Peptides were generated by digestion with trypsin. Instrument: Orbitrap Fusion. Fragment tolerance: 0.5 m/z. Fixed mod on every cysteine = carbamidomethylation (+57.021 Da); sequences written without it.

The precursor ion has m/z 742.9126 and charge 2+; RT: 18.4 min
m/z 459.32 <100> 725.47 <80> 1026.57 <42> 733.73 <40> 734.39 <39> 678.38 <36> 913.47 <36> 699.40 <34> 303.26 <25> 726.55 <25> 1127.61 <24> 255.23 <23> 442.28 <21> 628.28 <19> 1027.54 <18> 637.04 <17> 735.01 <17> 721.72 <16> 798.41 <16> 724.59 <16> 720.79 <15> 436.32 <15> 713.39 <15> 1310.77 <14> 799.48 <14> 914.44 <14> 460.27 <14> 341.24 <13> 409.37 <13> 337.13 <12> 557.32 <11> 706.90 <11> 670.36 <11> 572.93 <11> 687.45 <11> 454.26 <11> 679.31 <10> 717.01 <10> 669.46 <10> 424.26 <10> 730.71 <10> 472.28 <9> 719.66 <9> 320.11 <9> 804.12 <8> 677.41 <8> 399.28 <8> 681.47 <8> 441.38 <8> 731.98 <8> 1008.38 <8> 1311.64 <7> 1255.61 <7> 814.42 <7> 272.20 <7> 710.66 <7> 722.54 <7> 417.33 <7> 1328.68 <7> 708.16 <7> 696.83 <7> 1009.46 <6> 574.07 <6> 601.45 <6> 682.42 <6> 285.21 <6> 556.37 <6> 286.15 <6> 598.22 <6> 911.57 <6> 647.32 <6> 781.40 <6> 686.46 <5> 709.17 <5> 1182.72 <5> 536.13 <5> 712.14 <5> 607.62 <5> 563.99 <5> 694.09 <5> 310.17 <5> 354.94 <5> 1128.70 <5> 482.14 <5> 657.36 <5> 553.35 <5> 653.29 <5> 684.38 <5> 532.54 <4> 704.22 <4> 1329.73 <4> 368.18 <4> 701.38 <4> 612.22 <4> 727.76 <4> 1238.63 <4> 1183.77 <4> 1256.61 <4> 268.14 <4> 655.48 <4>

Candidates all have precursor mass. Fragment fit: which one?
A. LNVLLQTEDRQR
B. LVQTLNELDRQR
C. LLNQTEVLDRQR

B fits best. Per candidate, the matched b and y ions number 12 for A, 16 for B and 14 for C.

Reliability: almost certain
Annotation: 459.32 (y3), 1026.57 (b9), 733.73 (precursor-H2O++), 913.47 (y7-NH3), 303.26 (y2), 1127.61 (y9-NH3), 442.28 (b4), 1027.54 (b9 13C), 637.04 (y10++), 798.41 (b7 or y6-H2O), 1310.77 (b11), 914.44 (y7-NH3 13C), 460.27 (y3 13C), 341.24 (b3), 557.32 (y4-NH3), 670.36 (y5-NH3), 572.93 (y9++), 687.45 (y5), 669.46 (b6), 424.26 (b4-H2O), 677.41 (y11-H2O++), 441.38 (y3-H2O), 1311.64 (b11 13C), 1255.61 (y10-NH3), 285.21 (y2-H2O), 556.37 (y4-H2O), 911.57 (b8), 781.40 (b7-NH3), 686.46 (y11++), 1182.72 (b10), 1128.70 (y9-NH3 13C), 1183.77 (b10 13C), 1256.61 (y10-NH3 13C)